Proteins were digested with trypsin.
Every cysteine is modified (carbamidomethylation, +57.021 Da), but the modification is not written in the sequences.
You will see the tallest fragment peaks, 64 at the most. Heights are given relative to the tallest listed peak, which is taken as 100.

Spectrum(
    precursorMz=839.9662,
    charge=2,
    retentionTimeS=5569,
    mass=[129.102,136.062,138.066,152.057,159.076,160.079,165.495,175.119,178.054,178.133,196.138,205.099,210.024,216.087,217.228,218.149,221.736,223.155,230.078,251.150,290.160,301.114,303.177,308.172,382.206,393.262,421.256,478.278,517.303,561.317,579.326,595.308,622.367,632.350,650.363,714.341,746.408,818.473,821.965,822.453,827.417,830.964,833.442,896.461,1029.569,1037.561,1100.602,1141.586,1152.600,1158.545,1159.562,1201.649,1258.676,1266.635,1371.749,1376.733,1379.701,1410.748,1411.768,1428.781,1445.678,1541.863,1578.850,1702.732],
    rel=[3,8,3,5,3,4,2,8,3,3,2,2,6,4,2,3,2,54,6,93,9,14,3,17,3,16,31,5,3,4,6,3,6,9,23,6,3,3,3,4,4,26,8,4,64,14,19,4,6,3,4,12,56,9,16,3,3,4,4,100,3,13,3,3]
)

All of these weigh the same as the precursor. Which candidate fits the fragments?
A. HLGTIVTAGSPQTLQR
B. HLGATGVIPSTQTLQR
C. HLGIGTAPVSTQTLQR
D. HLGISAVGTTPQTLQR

Answer: C, HLGIGTAPVSTQTLQR.

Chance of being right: 0.99
Interpreted peaks: 1428.781 [y14], 251.150 [b2], 1029.569 [y9], 1258.676 [y12], 223.155 [a2], 421.256 [b4], 830.964 [parent-H2O^2], 650.363 [b7], 1100.602 [y10], 308.172 [b3], 393.262 [a4], 1371.749 [y13], 1541.863 [y15], 1201.649 [y11], 290.160 [b3-H2O], 175.119 [y1], 833.442 [y7], 622.367 [a7], 579.326 [b6], 478.278 [b5], 1411.768 [y14-NH3], 561.317 [b6-H2O], 159.076 [int GT], 303.177 [y2], 517.303 [y4], 746.408 [y6]